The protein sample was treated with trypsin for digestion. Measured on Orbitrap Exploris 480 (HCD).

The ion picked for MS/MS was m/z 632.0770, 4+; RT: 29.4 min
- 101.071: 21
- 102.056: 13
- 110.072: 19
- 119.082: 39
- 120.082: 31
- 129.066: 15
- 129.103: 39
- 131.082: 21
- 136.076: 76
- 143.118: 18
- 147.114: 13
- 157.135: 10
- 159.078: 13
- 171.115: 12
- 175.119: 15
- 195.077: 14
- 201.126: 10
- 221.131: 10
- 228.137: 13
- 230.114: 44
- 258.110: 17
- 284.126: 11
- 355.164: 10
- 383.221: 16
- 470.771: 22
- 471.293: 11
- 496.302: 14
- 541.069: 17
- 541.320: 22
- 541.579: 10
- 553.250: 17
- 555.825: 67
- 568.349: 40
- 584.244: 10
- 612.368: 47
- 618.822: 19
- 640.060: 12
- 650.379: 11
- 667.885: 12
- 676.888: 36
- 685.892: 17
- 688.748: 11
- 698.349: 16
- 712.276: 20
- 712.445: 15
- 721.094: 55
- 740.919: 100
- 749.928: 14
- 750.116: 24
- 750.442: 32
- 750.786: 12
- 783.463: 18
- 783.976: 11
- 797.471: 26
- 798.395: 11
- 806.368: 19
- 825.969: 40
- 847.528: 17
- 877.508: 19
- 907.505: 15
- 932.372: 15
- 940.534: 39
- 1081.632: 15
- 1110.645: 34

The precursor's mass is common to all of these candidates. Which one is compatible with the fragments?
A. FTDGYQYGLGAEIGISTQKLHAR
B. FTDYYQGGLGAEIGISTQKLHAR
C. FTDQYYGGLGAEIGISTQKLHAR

A = FTDGYQYGLGAEIGISTQKLHAR.

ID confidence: confident
Fragment ions: 101.071: imm Q; 102.056: imm E; 110.072: imm H; 120.082: imm F; 129.066: GA internal; 136.076: imm Y; 143.118: GL-CO internal; 171.115: GL internal; 175.119: y1+; 201.126: IS internal; 221.131: a2+; 228.137: GLG internal; 230.114: TQ internal; 258.110: GAE internal; 383.221: y3+; 470.771: y8++; 471.293: TQKL internal; 496.302: y4+; 555.825: y10++; 584.244: b5+; 612.368: y11++; 667.885: y12-H2O++; 676.888: y12++; 740.919: y14++; 797.471: y15++; 825.969: y16++; 907.505: y17++; 932.372: b8+; 940.534: y8+; 1110.645: y10+